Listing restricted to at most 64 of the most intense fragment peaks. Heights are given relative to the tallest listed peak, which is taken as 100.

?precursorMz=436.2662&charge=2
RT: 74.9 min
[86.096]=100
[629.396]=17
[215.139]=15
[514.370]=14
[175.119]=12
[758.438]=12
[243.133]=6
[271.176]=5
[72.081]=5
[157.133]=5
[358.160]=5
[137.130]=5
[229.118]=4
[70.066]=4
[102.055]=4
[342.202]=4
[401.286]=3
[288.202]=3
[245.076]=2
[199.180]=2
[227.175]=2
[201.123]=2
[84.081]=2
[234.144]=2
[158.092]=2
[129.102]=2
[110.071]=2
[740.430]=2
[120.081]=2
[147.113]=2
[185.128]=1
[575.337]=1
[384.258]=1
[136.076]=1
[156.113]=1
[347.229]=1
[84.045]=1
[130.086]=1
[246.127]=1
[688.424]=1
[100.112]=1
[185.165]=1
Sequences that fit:
1. IEDLILR (99%)
Chemical formula: C39H70N10O12
Calculated mass: 870.5175 Da
Explained intensity: 84%
Bonds covered: 6 of 6
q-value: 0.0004
Assigned peaks:
* 175.12 = y1
* 288.20 = y2
* 401.29 = y3
* 514.37 = y4
* 629.40 = y5
* 758.44 = y6
* 243.13 = b2
* 358.16 = b3
* 158.09 = y1-17
* 271.18 = y2-17
* 384.26 = y3-17
* 740.43 = y6-18
* 215.14 = a2
* 199.18 = internal LI-28
* 201.12 = internal DL-28
* 227.18 = internal LI
* 229.12 = internal DL
* 245.08 = internal ED
* 342.20 = internal DLI
* 84.05 = E-18 immonium
* 86.10 = L/I immonium
* 102.06 = E immonium

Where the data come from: Sample source (organism): Schistosoma mansoni. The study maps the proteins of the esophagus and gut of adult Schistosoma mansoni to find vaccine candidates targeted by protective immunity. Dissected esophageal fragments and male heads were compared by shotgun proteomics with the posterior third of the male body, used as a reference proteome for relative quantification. Conditions of this sample: material: male posterior third (back end); time: adult, 45 days after mouse infection; sex: male. The peptides result from digestion with trypsin.